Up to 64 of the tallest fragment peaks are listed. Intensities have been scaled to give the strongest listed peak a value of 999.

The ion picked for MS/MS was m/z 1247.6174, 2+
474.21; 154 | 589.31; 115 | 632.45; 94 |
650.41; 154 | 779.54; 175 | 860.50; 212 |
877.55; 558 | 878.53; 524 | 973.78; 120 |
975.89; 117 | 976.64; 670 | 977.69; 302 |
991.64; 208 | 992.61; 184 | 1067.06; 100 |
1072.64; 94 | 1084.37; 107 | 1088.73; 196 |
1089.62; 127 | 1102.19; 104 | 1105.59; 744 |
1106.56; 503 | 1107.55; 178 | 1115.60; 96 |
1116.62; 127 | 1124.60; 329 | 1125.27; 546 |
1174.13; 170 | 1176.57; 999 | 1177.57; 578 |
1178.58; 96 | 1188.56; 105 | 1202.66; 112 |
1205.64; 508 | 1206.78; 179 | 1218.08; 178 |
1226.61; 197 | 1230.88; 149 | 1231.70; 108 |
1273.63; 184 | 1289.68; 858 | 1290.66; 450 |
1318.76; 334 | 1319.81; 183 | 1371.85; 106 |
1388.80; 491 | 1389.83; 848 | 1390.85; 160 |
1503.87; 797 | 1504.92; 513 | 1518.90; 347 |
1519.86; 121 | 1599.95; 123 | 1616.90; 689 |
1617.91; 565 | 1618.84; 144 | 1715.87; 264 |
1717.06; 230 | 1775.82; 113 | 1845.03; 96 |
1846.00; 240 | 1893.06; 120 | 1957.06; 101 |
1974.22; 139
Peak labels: 589.31 [y5], 877.55 [y7 +C[Carbamidomethyl]Q], 976.64 [y8 +V], 1105.59 [y9 +E], 1176.57 [y10 +A], 1289.68 [y11 +L], 1388.80 [y12 +V], 1503.87 [y13 +D], 1616.90 [y14 +L], 1715.87 [y15 +V], 1845.03 [y16 +E], 1124.60 [y19²⁺ +FKQ], 650.41 [b5], 779.54 [b6 +E], 991.64 [b8 +VL], 1205.64 [b10 +DV], 1318.76 [b11 +L], 1389.83 [b12 +A], 1518.90 [b13 +E], 632.45 [b5-H2O], 1188.56 [b10-NH3], 860.50 [b7-H2O or y7-NH3], 1371.85 [b12-H2O or y12-NH3], 1599.95 [b14-H2O or y14-NH3], 977.69 [y8 isotope], 1177.57 [y10 isotope], 1206.78 [b10 isotope], 1290.66 [y11 isotope], 1319.81 [b11 isotope], 1390.85 [b12 isotope], 1504.92 [y13 isotope], 1519.86 [b13 isotope], 1717.06 [y15 isotope]
Sequences that fit:
1. MDFKQEVLDVLAEVC[Carbamidomethyl]QDDIVK [99%]
Error: +2.9 ppm; Explained intensity: 68%; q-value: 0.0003; Protein's organism: Bacillus subtilis; Order not fixed by the main ion series: M1-D2, F3-Q5, C15-Q16, D17-K21

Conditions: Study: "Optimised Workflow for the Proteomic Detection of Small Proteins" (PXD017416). Organism(s): Bacillus subtilis subsp. subtilis str. 168. It compares small protein enrichment on small-pore solid phase material, alternative proteases to trypsin (Lys-C, Arg-C, chymotrypsin) and a proteogenomic search database, and applies the protocol to cells grown under 14 conditions. Protein cleavage by trypsin. Method used for fragmentation: CID. Fragment masses are of low resolution, good to about 0.5 m/z.